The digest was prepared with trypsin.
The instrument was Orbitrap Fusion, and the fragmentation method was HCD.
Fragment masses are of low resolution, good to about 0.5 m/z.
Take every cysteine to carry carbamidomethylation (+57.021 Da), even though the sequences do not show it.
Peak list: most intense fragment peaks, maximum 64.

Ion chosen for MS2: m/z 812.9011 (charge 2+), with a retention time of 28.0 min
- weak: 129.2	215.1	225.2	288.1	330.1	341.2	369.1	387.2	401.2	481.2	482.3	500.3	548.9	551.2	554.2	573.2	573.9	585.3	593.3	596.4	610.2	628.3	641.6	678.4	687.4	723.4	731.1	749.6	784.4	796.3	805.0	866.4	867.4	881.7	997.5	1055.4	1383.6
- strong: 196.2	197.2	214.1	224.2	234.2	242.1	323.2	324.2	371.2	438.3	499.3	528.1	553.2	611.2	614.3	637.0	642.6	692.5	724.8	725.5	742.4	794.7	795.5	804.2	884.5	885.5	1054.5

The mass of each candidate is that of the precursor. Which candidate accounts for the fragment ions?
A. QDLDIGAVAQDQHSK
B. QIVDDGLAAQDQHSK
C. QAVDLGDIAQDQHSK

Result: B, QIVDDGLAAQDQHSK.

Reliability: 99%
Fragment matches: p-H2O(2+) 804.2 | y8 884.5 | a2 214.1 | b8-NH3 or y7-H2O 795.5 | b2 242.1 | b6-NH3 611.2 | y10 1054.5 | y6 742.4 | y5 614.3 | b5-H2O 553.2 | b3-NH3 324.2 | y13(2+) 692.5 | y8 isotope 885.5 | b2-H2O 224.2 | y2 234.2 | y10(2+) 528.1 | y4 499.3 | b4-H2O 438.3 | b3-H2O 323.2 | y3 371.2 | y11(2+) 585.3 | b3 341.2 | y9 997.5 | y4-NH3 482.3 | y1-H2O 129.2 | y10 isotope 1055.4 | b7-H2O 723.4 | b6-H2O 610.2 | a8 784.4 | y13 1383.6 | y4-H2O 481.2 | b6 628.3 | y4 isotope 500.3